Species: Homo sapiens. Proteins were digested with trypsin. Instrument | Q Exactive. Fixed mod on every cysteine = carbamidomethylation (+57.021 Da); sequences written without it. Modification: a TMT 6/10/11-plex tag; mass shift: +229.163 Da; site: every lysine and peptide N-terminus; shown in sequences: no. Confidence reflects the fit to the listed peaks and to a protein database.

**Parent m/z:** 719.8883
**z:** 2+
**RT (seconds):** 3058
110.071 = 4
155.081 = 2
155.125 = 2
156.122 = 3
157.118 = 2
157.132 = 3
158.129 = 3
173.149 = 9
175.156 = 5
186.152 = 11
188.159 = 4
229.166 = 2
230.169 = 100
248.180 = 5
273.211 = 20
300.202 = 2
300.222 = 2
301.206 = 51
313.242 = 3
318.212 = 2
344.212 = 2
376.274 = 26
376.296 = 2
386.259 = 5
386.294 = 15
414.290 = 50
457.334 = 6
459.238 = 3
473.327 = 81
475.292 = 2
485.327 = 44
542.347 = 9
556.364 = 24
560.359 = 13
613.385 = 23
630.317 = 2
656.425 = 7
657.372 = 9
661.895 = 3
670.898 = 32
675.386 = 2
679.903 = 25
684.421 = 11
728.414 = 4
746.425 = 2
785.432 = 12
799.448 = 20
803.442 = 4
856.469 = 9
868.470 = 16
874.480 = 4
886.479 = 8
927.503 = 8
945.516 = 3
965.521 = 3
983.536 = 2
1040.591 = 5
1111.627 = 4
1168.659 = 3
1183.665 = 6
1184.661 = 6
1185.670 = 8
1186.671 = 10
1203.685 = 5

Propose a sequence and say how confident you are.
ALAAGADS[+79.9663]PK (99%)

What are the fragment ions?
230.169 tag ion; 273.211 a1; 301.206 b1; 376.274 y1; 386.294 a2; 414.290 b2; 457.334 a3; 473.327 y2; 485.327 b3; 542.347 y3-H3PO4; 556.364 b4; 613.385 b5; 656.425 a6; 657.372 y4-H3PO4; 670.898 prec-H3PO4²⁺; 684.421 b6; 728.414 y5-H3PO4; 785.432 y6-H3PO4; 799.448 b7; 856.469 y7-H3PO4; 868.470 b8-H3PO4; 927.503 y8-H3PO4; 965.521 b9-H3PO4; 1040.591 y9-H3PO4

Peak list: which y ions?
y1 and y2.

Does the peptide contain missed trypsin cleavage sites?
No missed cleavages.

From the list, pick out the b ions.
b1, b2, b3, b4, b5, b6 and b7.